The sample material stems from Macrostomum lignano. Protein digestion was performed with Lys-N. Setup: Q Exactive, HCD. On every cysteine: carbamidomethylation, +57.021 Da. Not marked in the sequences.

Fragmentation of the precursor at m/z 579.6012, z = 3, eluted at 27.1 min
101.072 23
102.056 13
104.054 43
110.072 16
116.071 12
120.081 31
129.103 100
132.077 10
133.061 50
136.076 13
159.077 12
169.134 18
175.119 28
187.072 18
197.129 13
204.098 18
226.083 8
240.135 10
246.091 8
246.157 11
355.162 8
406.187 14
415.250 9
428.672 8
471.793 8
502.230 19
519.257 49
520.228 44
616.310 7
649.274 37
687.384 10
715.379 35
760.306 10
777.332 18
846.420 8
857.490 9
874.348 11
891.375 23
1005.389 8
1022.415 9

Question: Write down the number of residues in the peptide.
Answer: The peptide has 14 residues.

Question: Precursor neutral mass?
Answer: From (m/z − 1.00728) × 3 we get 1735.782 Da.

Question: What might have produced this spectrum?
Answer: KENFPVMNQENCAR
ID confidence: 0.99

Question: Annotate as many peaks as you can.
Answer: b4 (519.257); y4 (520.228); Imm-M (104.054); y5 (649.274); b6 (715.379); Imm-F (120.081); y1 (175.119); y7 (891.375); Imm-Q (101.072); b4-NH3 (502.230); internal-PV-CO (169.134); y6 (777.332); y3 (406.187); internal-PV (197.129); Imm-E (102.056); y2 (246.157); y7-NH3 (874.348); b2-H2O (240.135); a6 (687.384); y6-NH3 (760.306); y8 (1022.415); b3-NH3 (355.162); internal-MN (246.091); y8-NH3 (1005.389); b7 (846.420); b5 (616.310)

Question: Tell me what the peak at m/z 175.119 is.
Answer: The m/z 175.119 peak is y1, meaning the last residue (R), charge 1+.

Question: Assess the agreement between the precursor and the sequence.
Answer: Error in ppm: +2.7 (calculated m/z 579.5996).